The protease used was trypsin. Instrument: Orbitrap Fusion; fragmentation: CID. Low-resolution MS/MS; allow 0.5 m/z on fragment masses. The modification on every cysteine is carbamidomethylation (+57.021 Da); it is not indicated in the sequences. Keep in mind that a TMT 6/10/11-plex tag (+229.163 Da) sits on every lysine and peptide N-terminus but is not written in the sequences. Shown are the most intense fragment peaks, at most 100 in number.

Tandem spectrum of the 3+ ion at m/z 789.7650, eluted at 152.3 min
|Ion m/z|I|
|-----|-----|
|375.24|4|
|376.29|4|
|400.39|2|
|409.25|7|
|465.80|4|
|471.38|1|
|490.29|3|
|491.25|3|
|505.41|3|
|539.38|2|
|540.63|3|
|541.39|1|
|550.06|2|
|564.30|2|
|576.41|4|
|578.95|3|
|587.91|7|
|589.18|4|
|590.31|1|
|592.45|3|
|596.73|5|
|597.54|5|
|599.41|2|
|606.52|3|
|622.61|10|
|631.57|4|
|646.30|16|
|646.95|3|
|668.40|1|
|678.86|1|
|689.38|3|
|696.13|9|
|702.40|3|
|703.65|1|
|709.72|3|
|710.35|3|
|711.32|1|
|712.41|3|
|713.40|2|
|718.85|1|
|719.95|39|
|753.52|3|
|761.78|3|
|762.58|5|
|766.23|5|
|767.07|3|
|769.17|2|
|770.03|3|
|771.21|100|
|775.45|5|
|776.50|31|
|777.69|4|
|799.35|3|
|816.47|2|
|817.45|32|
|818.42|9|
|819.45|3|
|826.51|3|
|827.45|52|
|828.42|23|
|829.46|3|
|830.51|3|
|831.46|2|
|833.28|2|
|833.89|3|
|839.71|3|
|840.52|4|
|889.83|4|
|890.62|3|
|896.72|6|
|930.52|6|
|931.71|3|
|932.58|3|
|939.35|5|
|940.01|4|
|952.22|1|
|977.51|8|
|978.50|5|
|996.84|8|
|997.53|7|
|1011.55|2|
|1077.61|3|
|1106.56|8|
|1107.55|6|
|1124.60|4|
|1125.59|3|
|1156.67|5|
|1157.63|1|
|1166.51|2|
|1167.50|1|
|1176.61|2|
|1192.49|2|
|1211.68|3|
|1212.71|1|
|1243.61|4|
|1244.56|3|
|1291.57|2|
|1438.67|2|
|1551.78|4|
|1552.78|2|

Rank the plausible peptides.
QLQIDPSLHEFQLVDLSR
P(correct): 99%
Next best: none found

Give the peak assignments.
y(3) = 375.24 | y(4) = 490.29 | y(5) = 589.18 | y(5) iso1 = 590.31 | y(10) 2+ or b(9)-H2O 2+ = 622.61 | b(9) 2+ = 631.57 | b(10) 2+ = 696.13 | y(6) = 702.40 | b(4) = 712.41 | b(4) iso1 = 713.40 | y(13) 2+ = 771.21 | b(5) = 827.45 | y(8) = 977.51 | y(8) iso1 = 978.50 | b(8) = 1124.60 | b(8) iso1 = 1125.59 | y(10) = 1243.61 | y(10) iso1 = 1244.56

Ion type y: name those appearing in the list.
y3, y4, y5, y6, y8, y10 and y13.

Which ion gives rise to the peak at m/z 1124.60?
m/z 1124.60 is identified as b(8), representing the first 8 residues (QLQIDPSL), charge 1+.